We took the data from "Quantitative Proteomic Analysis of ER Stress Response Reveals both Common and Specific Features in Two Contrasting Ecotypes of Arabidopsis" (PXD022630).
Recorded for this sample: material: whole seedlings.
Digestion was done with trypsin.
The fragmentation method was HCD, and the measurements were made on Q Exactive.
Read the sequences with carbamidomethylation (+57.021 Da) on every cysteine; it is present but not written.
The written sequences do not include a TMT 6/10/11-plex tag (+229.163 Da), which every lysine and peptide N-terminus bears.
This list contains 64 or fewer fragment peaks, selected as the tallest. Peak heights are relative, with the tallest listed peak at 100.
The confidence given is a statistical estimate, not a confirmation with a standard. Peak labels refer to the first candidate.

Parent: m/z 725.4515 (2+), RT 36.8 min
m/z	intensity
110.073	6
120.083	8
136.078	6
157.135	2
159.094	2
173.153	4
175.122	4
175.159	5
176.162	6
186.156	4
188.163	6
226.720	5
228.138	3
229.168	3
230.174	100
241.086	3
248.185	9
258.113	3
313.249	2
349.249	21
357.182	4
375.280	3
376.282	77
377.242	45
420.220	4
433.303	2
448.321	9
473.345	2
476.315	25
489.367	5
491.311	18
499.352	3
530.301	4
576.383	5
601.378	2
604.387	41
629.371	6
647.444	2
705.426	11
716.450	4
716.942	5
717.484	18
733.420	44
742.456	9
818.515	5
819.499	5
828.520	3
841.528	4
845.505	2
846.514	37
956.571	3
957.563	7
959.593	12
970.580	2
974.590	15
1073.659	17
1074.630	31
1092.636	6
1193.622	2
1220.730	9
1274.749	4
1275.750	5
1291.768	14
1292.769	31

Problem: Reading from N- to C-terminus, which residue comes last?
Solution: Lysine, symbol K.

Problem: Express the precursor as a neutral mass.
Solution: The m/z less the proton mass (1.00728), all multiplied by 2, is 1448.888 Da.

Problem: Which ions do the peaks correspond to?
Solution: 376.282 (y1), 491.311 (y2), 717.484 (y4), 974.590 (y6), 1073.659 (y7), 377.242 (b1), 476.315 (b2), 733.420 (b4), 846.514 (b5), 959.593 (b6), 1074.630 (b7), 828.520 (y5-H2O), 956.571 (y6-H2O), 957.563 (y6-NH3), 349.249 (a1), 448.321 (a2), 576.383 (a3), 705.426 (a4), 818.515 (a5), 716.450 (p-H2O++), 716.942 (p-NH3++), 228.138 (internal VQ), 258.113 (internal QE), 357.182 (internal VQE), 120.083 (Imm-F), 230.174 (whole tag)

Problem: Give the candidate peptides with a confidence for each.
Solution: FVQEILDK (0.99)

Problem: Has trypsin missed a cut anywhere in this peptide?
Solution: Missed cleavages: none.

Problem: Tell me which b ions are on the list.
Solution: b1, b2, b4, b5, b6 and b7.

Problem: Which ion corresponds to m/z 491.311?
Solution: At m/z 491.311: y2, corresponding to the last 2 residues (DK), charge 1+.